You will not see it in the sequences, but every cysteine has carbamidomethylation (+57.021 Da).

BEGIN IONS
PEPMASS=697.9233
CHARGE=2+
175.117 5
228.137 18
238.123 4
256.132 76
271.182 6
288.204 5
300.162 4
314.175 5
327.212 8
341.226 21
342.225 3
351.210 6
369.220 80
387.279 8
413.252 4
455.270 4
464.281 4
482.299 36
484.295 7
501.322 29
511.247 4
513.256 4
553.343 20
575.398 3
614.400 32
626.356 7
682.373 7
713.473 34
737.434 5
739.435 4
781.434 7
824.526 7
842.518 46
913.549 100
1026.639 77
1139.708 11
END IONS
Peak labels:
175.117 → y1
288.204 → y2
387.279 → y3
501.322 → y4
614.400 → y5
713.473 → y6
842.518 → y7
913.549 → y8
1026.639 → y9
1139.708 → y10
256.132 → b2
369.220 → b3
482.299 → b4
553.343 → b5
682.373 → b6
781.434 → b7
271.182 → y2-NH3
484.295 → y4-NH3
824.526 → y7-H2O
413.252 → y7-NH3 2+
238.123 → b2-H2O
351.210 → b3-H2O
464.281 → b4-H2O
228.137 → a2
341.226 → a3
300.162 → AEV internal
314.175 → LAE internal
342.225 → a3 M+1
Proposed peptide: [+27.9949]-NLLLAEVLNVIR
Confidence in the match: 0.90
Modified residues: formylation on the N-terminus
Elemental formula: C63H111N17O18
Precursor mass error: +2.0 ppm
From protein: 4-aminobutyrate aminotransferase, mitochondrial (ABAT, A0A671UYV3)
Taxon: Sparus aurata
Precursor neutral mass: 1393.832 Da

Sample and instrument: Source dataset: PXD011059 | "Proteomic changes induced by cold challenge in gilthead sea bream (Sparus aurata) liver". Sample source (organism): Sparus aurata. Liver lysed in urea/thiourea/CHAPS buffer with TissueLyser; filter-aided sample preparation (reduction, alkylation, trypsin); nanoLC (NanoAcquity) coupled to Q-TOF Ultima MS/MS; Sequest-HT in Proteome Discoverer; label-free quantification. Sample conditions: material: liver (pool of three fish); time: t1 (end of 4-week cooling to 11 °C); medium: experimental feed formulation; setting: recirculating aquaculture system tanks; extract: urea/thiourea/CHAPS protein extract, filter-aided tryptic digest. The protease here was trypsin. Data were collected on Q-Tof Ultima.